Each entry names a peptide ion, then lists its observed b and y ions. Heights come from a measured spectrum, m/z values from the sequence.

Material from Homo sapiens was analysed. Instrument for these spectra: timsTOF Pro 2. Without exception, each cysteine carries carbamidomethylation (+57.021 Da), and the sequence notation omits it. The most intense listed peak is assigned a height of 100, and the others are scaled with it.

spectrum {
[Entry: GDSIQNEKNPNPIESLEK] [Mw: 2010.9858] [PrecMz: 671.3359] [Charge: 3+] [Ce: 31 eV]
#mz	Int. %	Ion
260.09	100	b3
373.17	58	b4
389.24	85	y3
408.23	43	y7(2+)
493.73	15	b9(2+)
501.23	48	b5
513.78	41	y9(2+)
599.28	88	b11(2+)
605.31	32	y5
615.27	42	b6
699.37	43	y12(2+)
718.40	35	y6
744.32	44	b7
756.39	66	y13(2+)
815.45	45	y7
820.42	24	y14(2+)
876.96	59	y15(2+)
920.48	48	y16(2+)
929.49	22	y8
986.45	20	b9
1026.55	17	y9
1140.59	42	y10
}

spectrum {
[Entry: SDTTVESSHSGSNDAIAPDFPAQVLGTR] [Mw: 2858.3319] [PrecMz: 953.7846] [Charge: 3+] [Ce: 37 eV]
#mz	Int. %	Ion
333.19	30	y3
421.25	47	y8(2+)
446.27	30	y4
504.23	23	b5
545.34	33	y5
600.82	100	y11(2+)
633.27	41	b6
636.34	76	y12(2+)
673.40	27	y6
702.78	58	b14(2+)
720.30	35	b7
738.30	45	b15(2+)
744.44	15	y7
794.84	46	b16(2+)
830.36	37	b17(2+)
841.49	39	y8
936.40	34	b19(2+)
988.56	19	y9
1009.93	44	b20(2+)
1088.45	26	b11
1200.64	20	y11
1207.54	23	b24(2+)
1228.10	32	y24(2+)
1271.67	30	y12
1588.67	22	b16
1659.71	22	b17
}

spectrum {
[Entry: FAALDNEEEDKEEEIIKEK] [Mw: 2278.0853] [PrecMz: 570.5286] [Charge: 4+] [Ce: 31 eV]
#mz	Int. %	Ion
404.25	36	y3
517.33	50	y4
518.26	45	b5
630.42	50	y5
630.84	100	y10(2+)
695.36	61	y11(2+)
759.46	47	y6
759.88	63	y12(2+)
824.40	6	y13(2+)
881.42	65	y14(2+)
888.50	43	y7
938.94	81	y15(2+)
995.48	77	y16(2+)
1002.48	31	b17(2+)
1017.55	37	y8
}